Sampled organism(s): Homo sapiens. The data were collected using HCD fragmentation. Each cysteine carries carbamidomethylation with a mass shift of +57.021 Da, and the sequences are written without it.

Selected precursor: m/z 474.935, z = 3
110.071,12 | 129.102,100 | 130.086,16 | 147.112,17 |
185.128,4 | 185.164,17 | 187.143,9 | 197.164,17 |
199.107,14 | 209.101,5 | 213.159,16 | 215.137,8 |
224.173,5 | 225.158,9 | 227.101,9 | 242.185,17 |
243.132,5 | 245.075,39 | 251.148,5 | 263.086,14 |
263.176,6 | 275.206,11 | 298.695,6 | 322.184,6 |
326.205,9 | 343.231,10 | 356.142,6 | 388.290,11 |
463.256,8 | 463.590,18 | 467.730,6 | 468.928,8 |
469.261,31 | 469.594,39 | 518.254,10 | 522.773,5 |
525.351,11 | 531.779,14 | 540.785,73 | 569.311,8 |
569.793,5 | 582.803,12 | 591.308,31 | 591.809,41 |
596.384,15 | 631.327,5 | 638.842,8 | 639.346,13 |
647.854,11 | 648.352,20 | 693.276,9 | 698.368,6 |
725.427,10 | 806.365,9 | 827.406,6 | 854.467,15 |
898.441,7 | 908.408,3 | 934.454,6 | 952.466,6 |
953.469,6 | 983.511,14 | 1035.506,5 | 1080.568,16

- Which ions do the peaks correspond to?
  110.071 [H immonium] | 129.102 [y1-H2O] | 130.086 [y1-NH3] | 147.112 [y1] | 187.143 [internal-LT-CO] | 199.107 [internal-TP] | 209.101 [internal-AH] | 215.137 [internal-LT] | 224.173 [b2-H2O] | 225.158 [b2-NH3] | 227.101 [internal-PE] | 242.185 [b2] | 251.148 [internal-HL] | 263.176 [y4++] | 275.206 [y2] | 298.695 [y5++] | 322.184 [internal-AHL] | 326.205 [b3-NH3] | 343.231 [b3] | 356.142 [internal-PEE] | 388.290 [y3] | 468.928 [p-H2O+++] | 469.261 [p-NH3+++] | 469.594 [p-NH3+++ M+1] | 518.254 [b9++] | 525.351 [y4] | 531.779 [y9-H2O++] | 540.785 [y9++] | 591.308 [y10++] | 591.809 [y10++ M+1] | 596.384 [y5] | 638.842 [b11++] | 647.854 [y11++] | 693.276 [internal-PEEEAH] | 698.368 [b6] | 725.427 [y6] | 827.406 [b7] | 854.467 [y7] | 898.441 [b8] | 983.511 [y8] | 1035.506 [b9] | 1080.568 [y9]

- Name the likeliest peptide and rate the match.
  #1 KLTPEEEAHLKK (0.99)

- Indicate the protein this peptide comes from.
  L-lactate dehydrogenase A-like 6B (LDHAL6B, Q9BYZ2), residues 356 to 367.

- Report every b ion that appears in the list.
  b2, b3, b6, b7, b8, b9 and b11.